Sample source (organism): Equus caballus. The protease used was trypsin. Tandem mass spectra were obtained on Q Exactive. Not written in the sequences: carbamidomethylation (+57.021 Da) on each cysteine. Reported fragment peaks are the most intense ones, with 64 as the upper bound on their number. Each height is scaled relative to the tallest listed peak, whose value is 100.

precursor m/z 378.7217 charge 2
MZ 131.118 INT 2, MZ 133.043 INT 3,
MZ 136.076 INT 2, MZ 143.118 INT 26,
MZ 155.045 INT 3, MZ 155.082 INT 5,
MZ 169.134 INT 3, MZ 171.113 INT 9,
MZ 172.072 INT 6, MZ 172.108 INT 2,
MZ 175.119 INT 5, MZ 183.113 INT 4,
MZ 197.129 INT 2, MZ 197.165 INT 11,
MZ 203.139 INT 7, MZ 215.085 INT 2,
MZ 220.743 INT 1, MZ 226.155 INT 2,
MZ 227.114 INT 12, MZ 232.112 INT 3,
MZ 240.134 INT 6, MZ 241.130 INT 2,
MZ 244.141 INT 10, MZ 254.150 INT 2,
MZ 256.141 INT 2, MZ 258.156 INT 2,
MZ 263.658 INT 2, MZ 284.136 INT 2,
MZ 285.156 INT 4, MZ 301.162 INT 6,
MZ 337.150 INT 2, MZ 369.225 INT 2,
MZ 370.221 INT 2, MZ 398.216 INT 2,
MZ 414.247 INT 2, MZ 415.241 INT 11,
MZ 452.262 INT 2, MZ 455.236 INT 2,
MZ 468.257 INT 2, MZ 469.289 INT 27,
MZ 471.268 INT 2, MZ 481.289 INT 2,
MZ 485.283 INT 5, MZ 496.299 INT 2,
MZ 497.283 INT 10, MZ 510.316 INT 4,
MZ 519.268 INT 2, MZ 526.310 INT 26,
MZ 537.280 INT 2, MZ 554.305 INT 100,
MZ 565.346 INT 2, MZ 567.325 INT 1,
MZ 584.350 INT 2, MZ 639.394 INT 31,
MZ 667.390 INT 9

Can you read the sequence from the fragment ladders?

Precursor record: m/z 378.7217 | charge 2+ | neutral mass 755.429 Da.

b ladder, starting at 1.007 for a proton, read from the N-terminus:
b2 244.141: +243.134 = maybe D + K, or R + S; order not shown
b3 301.162: +57.021 = G
b4 398.216: +97.054 = P
b5 497.283: +99.067 = V
b6 554.305: +57.022 = G
b7 667.390: +113.085 = L/I
Taking water and the last b ion from MH+ leaves 71.04 = A

Reading, N- to C-terminus: <gap 243.134>GPVGLA (unresolved stretches are given as masses). Each L may be isoleucine.

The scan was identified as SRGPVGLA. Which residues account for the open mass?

The gap of 243.134 is SR, calculated 243.133.
Calculated mass 755.429 Da; observed 755.429 Da.

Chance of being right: 0.99
Peaks accounted for:
203.139 → y2
244.141 → b2
301.162 → b3
398.216 → b4
497.283 → b5
554.305 → b6
667.390 → b7
227.114 → b2-NH3
284.136 → b3-NH3
537.280 → b6-NH3
370.221 → a4
469.289 → a5
526.310 → a6
639.394 → a7
143.118 → internal GL-CO
155.082 → internal GP
169.134 → internal PV-CO
171.113 → internal GL
197.129 → internal PV
254.150 → internal GPV